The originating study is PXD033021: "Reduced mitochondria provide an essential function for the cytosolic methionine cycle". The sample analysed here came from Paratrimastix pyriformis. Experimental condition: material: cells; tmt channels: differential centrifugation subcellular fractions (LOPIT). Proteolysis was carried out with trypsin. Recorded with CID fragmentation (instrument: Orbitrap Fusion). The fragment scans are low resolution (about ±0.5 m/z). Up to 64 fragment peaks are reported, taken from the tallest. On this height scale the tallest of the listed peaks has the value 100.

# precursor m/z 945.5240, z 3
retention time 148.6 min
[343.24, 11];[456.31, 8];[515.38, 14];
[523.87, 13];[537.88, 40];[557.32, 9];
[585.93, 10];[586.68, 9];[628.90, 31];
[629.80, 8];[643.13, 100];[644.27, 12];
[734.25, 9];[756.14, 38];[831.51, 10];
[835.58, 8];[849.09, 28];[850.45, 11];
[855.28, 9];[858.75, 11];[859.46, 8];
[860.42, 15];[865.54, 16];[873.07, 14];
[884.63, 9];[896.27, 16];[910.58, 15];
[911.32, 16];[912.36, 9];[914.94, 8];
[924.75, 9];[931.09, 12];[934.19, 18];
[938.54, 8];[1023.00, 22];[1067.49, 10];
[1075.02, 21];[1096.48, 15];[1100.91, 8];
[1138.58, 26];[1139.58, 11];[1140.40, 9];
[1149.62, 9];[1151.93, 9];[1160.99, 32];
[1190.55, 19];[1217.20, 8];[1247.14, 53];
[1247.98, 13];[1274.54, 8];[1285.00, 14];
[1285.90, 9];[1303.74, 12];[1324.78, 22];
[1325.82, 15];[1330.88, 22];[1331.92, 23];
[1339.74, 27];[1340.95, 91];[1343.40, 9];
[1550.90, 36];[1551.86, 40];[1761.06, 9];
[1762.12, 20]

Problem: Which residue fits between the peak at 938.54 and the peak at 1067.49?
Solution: The gap equals 128.95 and corresponds to glutamate (E), which has a residue mass of 129.04.

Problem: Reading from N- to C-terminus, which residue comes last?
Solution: R = arginine.

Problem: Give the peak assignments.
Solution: 643.13: b7^2 | 1247.14: y19^2 | 1551.86: y13+i | 537.88: b5^2 | 756.14: b9^2 | 1550.90: y13 | 1160.99: b16^2 | 849.09: b11^2 | 1138.58: y9 | 1324.78: y11 | 1330.88: b19^2 | 1023.00: b14^2 | 1190.55: y18^2 | 1325.82: y11+i | 1096.48: b15^2 | 515.38: y4 | 1285.00: b7 | 1139.58: y9+i | 343.24: b1 | 1067.49: y8 | 1285.90: b7+i | 884.63: b12^2 | 557.32: b3 | 1151.93: b16-H2O^2 | 1761.06: y15 | 1217.20: b17^2 | 938.54: y7 | 456.31: b2

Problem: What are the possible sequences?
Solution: (tmt)-ILTC(cam)K(tmt)PLPEGEAEFFELLNR [confident, 99%]

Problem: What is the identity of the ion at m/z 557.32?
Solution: The peak at m/z 557.32 belongs to b3, i.e. the first 3 residues (ILT), charge 1+.

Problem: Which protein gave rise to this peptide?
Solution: poly(A)-specific ribonuclease (PAPYR_7742, A0ABQ8UDQ9), residues 517 to 536.